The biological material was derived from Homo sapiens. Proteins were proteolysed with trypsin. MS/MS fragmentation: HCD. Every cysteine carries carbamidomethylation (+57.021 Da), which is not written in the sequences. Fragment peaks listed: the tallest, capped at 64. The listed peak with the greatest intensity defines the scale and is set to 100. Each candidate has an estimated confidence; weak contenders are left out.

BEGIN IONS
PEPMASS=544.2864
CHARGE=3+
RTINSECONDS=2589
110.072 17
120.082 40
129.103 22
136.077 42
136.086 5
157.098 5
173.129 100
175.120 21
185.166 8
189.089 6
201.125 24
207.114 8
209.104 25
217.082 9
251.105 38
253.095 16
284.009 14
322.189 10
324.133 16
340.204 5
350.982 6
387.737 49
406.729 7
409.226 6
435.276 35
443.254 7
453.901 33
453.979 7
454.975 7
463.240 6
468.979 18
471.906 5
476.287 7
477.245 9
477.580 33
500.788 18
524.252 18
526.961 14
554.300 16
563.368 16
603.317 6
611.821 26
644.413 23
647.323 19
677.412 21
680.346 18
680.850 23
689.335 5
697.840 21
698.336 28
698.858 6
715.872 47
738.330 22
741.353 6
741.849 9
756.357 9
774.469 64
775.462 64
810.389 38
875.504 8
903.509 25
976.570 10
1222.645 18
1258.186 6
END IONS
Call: SIAHN[Deamidated]MTTPNKLFR
Certainty: confident, 99%
Modified residues: deamidation on N5 | Elemental formula: C71H115N21O21S | Calculated mass: 1629.8297 Da | Precursor mass error: +4.7 ppm | Bonds covered: 12 of 13 | Source protein: Gamma-aminobutyric acid receptor subunit alpha-6 (GABRA6, Q16445) | Species: Homo sapiens | Measured neutral mass: 1629.837 Da | Residues the ladder does not order: S1-I2
Explained peaks:
y1 175.120
y2 322.189
y3 435.276
y4 563.368
y5 677.412
y6 774.469
y6^2 387.737
y7 875.504
y8 976.570
y9^2 554.300
y10 1222.645
y10^2 611.821
y11^2 680.346
y11^3 453.901
y12^2 715.872
y12^3 477.580
b2 201.125
b4 409.226
b5 524.252
y10-17^2 603.317
b7-18 738.330
a2 173.129
internal AH 209.104
internal HN[Deamidated] 253.095
internal AHN[Deamidated] 324.133
imm H 110.072
imm F 120.082
y11^2 iso1 680.850